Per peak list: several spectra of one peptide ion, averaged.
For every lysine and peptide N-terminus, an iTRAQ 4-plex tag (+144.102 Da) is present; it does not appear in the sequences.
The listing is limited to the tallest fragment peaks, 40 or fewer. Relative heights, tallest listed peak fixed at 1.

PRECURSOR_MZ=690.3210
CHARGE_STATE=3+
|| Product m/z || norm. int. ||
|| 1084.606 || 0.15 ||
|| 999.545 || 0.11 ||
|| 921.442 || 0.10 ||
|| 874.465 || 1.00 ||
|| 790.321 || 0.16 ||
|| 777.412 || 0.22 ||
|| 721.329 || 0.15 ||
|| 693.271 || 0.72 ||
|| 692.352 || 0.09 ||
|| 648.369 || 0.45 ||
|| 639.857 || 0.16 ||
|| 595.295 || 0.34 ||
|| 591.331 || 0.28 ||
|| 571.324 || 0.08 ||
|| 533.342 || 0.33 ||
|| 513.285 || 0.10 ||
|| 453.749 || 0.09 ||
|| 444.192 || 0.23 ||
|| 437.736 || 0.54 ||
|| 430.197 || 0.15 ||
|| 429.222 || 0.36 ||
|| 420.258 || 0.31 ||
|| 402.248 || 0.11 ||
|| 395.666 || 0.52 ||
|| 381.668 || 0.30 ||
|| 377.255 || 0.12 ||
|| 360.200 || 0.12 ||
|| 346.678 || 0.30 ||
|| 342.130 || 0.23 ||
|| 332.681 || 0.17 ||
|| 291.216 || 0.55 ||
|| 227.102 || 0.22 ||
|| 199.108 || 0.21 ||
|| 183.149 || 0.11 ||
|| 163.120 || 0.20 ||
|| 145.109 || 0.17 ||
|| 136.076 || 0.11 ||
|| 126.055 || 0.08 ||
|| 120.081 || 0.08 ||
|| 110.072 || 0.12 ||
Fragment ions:
- y1 +K, 291.216
- y2 +E, 420.258
- y3 +L, 533.342
- y4 +D, 648.369
- y5 +E, 777.412
- y6 +P, 874.465
- y6++, 437.736
- y8 +PL, 1084.606
- y9++ +P, 591.331
- y10++ +P, 639.857
- b2 +SQ, 360.200
- y2-H2O, 402.248
- b3-H3PO4, 429.222
- b5-H3PO4, 693.271
- b6-H3PO4, 790.321
- PE-CO internal, 199.108
- PE internal, 227.102
- PED internal, 342.130
- intact tag, 145.109
Peptide call: SQS[Phospho]PS[Phospho]PPPLPEDLEK (98%)
Modifications: phosphorylation on S3 and phosphorylation on S5 | From protein: Apoptotic chromatin condensation inducer in the nucleus (Acin1, Q9JIX8) | Organism: Mus musculus | Order taken from the database: S1-Q2, S3-S5, P8-L9

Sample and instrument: The sample originates from Mus musculus. The experiment used HCD for fragmentation.